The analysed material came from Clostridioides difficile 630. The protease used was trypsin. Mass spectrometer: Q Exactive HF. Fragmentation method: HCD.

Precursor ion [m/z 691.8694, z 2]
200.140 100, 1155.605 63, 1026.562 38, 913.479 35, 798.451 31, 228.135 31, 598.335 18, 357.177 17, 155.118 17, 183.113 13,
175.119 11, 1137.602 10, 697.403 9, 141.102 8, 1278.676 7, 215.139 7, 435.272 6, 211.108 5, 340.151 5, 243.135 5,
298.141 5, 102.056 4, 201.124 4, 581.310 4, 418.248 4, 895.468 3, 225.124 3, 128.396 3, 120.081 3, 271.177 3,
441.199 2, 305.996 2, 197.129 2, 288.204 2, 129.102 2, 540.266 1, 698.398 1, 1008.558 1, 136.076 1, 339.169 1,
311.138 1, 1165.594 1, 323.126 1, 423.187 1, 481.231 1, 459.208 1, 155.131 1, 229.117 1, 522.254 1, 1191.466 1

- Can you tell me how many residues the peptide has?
  Peptide length = 11 residues.

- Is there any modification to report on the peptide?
  No, there is none to report.

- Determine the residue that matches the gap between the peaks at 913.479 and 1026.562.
  Spacing 113.083 -> leucine or isoleucine (L/I), residue mass 113.084.

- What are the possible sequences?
  1. NIELDTVYFLR (high, 99%)

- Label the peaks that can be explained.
  102.056 E immonium, 120.081 F immonium, 136.076 Y immonium, 175.119 y1+, 183.113 int TV-H2O, 200.140 a2+, 201.124 int TV, 211.108 b2-NH3+, 215.139 int IE-CO, 225.124 int IE-H2O, 228.135 b2+, 229.117 int LD, 243.135 int IE, 271.177 y2-NH3+, 288.204 y2+, 311.138 int YF, 339.169 b3-H2O+, 340.151 b3-NH3+, 357.177 b3+, 418.248 y3-NH3+, 435.272 y3+, 459.208 int ELDT, 581.310 y4-NH3+, 598.335 y4+, 697.403 y5+, 798.451 y6+, 895.468 y7-H2O+, 913.479 y7+, 1008.558 y8-H2O+, 1026.562 y8+, 1137.602 y9-H2O+, 1155.605 y9+

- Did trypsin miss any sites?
  None present.